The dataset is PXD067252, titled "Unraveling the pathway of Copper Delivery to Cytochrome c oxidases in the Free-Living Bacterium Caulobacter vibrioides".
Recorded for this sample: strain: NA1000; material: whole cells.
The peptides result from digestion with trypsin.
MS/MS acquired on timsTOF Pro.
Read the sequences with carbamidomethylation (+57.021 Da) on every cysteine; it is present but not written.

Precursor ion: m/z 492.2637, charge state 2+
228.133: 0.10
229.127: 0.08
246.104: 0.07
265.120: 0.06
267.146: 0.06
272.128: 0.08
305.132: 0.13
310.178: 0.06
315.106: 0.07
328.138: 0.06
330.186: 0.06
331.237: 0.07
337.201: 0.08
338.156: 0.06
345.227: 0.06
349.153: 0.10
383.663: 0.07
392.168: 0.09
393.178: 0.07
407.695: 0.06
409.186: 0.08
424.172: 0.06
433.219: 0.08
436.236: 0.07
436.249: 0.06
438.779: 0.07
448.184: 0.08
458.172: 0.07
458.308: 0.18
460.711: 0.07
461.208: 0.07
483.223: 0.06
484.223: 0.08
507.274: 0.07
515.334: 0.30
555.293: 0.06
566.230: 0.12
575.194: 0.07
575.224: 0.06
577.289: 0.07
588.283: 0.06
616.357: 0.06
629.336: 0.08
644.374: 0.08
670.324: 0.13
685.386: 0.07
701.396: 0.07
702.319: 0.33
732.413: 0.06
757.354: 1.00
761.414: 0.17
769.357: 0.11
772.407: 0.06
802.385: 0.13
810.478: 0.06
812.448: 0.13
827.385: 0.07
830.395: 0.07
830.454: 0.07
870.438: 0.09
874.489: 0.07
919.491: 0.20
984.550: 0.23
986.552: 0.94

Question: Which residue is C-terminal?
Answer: That is lysine (K).

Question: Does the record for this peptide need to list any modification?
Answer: Nope.

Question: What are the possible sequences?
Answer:
* LISGTMAYK (prob. 99%)

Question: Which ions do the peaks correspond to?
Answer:
y_7+: 757.354
y_6+: 670.324
y_8+: 870.438
y_2+: 310.178
Another precursor seems to contribute: FERPGDAGEGLVAR/3 at m/z 491.92, with y_3+ 345.227, b_3+ 433.219, y_4+ 458.308, y_5+ 515.334, y_6+ 644.374, y_7+ 701.396, b_6+ 702.319